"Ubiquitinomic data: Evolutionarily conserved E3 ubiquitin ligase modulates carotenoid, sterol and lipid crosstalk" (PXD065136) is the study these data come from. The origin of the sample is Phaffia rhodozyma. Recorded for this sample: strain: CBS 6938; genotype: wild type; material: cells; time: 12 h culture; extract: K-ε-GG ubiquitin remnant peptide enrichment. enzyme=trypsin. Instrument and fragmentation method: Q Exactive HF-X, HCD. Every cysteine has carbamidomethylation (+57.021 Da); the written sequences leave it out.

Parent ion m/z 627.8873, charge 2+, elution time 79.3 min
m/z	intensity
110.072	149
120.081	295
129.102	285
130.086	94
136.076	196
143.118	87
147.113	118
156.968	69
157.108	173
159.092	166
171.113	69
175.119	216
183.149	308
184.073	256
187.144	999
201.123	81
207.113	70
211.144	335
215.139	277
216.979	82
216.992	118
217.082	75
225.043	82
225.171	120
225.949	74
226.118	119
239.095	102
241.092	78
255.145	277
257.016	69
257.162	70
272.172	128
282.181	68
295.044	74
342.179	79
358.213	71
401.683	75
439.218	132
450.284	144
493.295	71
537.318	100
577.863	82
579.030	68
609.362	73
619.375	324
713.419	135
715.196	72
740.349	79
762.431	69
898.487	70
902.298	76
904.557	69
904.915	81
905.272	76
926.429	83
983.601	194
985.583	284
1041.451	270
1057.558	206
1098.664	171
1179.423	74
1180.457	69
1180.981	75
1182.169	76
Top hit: RIPLYLLNPR - 0.90
Theoretical neutral mass: 1253.7608 Da
Protein: Puf family RNA-binding protein (A0A0F7SER2)
Residues: 452-461
Taxon: Phaffia rhodozyma
Order not shown by the fragments: P3-N8
Labelled peaks:
110.072	149	?
120.081	295	?
129.102	285	?
130.086	94	?
136.076	196	imm. Y
143.118	87	?
147.113	118	?
156.968	69	?
157.108	173	y1-H2O
159.092	166	?
171.113	69	?
175.119	216	y1
183.149	308	?
184.073	256	?
187.144	999	?
201.123	81	?
207.113	70	?
211.144	335	?
215.139	277	?
216.979	82	?
216.992	118	?
217.082	75	?
225.043	82	?
225.171	120	?
225.949	74	?
226.118	119	?
239.095	102	?
241.092	78	?
255.145	277	y2-NH3
257.016	69	?
257.162	70	?
272.172	128	y2
282.181	68	?
295.044	74	?
342.179	79	?
358.213	71	?
401.683	75	?
439.218	132	?
450.284	144	?
493.295	71	y8^2
537.318	100	?
577.863	82	?
579.030	68	?
609.362	73	?
619.375	324	precursor-NH3^2
713.419	135	?
715.196	72	?
740.349	79	?
762.431	69	?
898.487	70	?
902.298	76	?
904.557	69	?
904.915	81	?
905.272	76	?
926.429	83	?
983.601	194	b8
985.583	284	y8
1041.451	270	?
1057.558	206	?
1098.664	171	y9
1179.423	74	?
1180.457	69	?
1180.981	75	?
1182.169	76	?